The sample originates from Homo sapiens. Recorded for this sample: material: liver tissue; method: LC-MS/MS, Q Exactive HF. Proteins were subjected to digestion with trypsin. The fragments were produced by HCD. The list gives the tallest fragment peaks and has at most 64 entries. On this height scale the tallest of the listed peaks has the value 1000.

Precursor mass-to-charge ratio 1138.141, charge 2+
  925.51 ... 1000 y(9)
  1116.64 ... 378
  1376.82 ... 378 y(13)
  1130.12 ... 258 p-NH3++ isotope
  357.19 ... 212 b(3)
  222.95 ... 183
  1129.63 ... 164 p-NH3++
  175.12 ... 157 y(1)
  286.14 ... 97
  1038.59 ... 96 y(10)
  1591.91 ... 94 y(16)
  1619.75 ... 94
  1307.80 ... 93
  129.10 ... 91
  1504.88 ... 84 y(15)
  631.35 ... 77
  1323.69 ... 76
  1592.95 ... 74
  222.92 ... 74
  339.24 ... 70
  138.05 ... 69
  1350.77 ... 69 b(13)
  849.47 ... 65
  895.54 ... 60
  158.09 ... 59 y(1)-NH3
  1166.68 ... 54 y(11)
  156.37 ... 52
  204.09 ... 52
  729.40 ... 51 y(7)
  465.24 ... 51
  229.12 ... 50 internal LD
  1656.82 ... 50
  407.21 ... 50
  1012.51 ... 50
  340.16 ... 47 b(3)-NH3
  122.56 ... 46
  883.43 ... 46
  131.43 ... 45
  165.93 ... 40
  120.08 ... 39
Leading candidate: (+43.01)-GQKVLDSGAPIKIPVGPETLGR
Reliability: 90%
Chemical formula: C100H171N29O31
Calculated mass: 2274.2696 Da
Source protein: ATP synthase F(1) complex subunit beta, mitochondrial (ATP5F1B, P06576)
Precursor neutral mass: 2274.267 Da
Residues the ladder does not order: G1-K3, V4-D6, G8-A9, P10-I11, P14-V15, G16-G21